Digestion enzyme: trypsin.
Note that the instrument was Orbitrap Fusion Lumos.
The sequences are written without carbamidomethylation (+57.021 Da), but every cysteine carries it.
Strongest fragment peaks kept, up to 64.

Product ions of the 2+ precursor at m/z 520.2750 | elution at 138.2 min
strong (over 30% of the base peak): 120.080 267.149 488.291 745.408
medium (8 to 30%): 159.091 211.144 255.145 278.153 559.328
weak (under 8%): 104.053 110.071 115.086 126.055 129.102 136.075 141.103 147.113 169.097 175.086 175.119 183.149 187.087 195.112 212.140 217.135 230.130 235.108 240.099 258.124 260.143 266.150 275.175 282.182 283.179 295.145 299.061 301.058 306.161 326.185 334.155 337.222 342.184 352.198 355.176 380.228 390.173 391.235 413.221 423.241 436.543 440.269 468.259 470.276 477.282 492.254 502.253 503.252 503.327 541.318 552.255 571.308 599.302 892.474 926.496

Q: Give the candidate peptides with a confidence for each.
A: FFWAPIMK (confidence 99%)

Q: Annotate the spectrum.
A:
120.080: Imm-F
267.149: a2
488.291: y4
745.408: y6
559.328: y5
159.091: Imm-W
278.153: y2
211.144: internal-PI
183.149: internal-PI-CO
892.474: y7
129.102: y1-H2O
342.184: internal-PIM
147.113: y1
295.145: b2
258.124: internal-WA
355.176: internal-WAP
306.161: internal-FW-CO
282.182: internal-API
468.259: internal-WAPI
470.276: y4-H2O
169.097: internal-AP
260.143: y2-H2O
413.221: internal-APIM
141.103: internal-AP-CO
334.155: internal-FW
230.130: internal-WA-CO
552.255: b4
391.235: y3
104.053: Imm-M

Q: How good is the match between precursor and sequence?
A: Theory gives m/z 520.2753; the error is then -0.6 ppm.

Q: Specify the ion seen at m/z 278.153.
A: The peak at m/z 278.153 is assigned to y2, which represents the last 2 residues (MK), charge 1+.

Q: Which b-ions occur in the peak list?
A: b2 and b4.